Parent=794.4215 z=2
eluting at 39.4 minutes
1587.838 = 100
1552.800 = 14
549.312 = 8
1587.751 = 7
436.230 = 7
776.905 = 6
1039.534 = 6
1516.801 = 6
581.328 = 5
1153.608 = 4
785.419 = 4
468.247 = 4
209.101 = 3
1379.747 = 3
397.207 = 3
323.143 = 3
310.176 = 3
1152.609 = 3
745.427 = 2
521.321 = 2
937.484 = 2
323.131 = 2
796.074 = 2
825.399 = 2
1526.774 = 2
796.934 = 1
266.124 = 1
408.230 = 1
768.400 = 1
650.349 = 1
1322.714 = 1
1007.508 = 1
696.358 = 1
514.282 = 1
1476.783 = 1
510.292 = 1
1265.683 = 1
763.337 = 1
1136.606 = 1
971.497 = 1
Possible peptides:
1. AHGGLITLEDLASYK (high, 99%)
Formula: C71H114N18O23 | Calculated mass: 1586.8304 Da | Mass error: -1.2 ppm | Intensity explained: 77% | Backbone bonds with an ion: 12 of 14 | Protein's organism: Caulobacter vibrioides | Order not fixed by the main ion series: T7-L8, Y14-K15
Matched peaks: b2 209.101, b3 266.124, y2 310.176, b4 323.143, y3 397.207, b5 436.230, y4 468.247, a6 521.321, b6 549.312, y5 581.328, y6 696.358, b8-18 745.427, prec-18^2 785.419, y7 825.399, b10 1007.508, y9 1039.534, y10 1152.609, y11 1265.683, y12 1322.714, y13 1379.747, y14 1516.801, prec 1587.838

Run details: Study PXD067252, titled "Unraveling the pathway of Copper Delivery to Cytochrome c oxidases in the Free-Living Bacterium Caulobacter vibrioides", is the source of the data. The specimen is from Caulobacter vibrioides NA1000. Sample details: strain: NA1000; material: whole cells. Proteins were digested with trypsin. Data were collected on timsTOF Pro.